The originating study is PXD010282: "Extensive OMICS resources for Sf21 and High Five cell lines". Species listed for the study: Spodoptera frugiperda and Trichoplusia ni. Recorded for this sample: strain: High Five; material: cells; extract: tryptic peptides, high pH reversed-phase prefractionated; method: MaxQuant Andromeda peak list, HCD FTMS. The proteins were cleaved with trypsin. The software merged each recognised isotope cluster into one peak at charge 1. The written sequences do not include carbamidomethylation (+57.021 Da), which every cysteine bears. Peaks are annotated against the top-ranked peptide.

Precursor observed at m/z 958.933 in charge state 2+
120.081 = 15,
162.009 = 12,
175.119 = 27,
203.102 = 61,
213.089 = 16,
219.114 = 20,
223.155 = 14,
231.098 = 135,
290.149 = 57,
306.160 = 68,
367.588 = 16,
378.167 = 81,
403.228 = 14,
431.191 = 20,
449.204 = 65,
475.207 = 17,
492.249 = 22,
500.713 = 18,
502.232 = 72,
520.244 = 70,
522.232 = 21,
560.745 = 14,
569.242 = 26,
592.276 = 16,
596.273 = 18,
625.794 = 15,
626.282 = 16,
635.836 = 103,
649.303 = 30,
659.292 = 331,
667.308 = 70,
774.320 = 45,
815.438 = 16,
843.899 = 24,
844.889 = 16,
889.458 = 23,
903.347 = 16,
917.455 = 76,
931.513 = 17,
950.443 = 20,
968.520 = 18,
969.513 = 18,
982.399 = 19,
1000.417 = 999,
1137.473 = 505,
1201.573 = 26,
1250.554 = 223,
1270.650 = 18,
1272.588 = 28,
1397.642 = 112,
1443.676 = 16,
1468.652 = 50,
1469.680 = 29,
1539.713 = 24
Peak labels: 120.08 = immonium F, 175.12 = y1, 203.10 = a2, 213.09 = b2-H2O, 219.11 = int FA, 231.10 = b2, 290.15 = int FAA, 306.16 = y2, 378.17 = b3, 431.19 = b4-H2O, 449.20 = b4, 492.25 = a5, 500.71 = y8²⁺, 502.23 = b5-H2O, 520.24 = b5, 522.23 = y4, 569.24 = y9²⁺, 649.30 = b6-H2O, 659.29 = y5, 667.31 = b6, 774.32 = y6, 843.90 = y14²⁺, 889.46 = a8, 917.46 = b8, 982.40 = y8-H2O, 1000.42 = y8, 1137.47 = y9, 1250.55 = y10, 1397.64 = y11, 1468.65 = y12, 1539.71 = y13
Best match: TEFAAFLHPEDHSEMR, probability 99%
Molecular formula: C84H121N23O27S | Calculated mass: 1915.8523 Da | Share of listed intensity explained: 87% | Backbone bonds with an ion: 12 of 15 | Neutral mass: 1915.851 Da | Order not shown by the fragments: T1-E2, P9-E10, S13-E14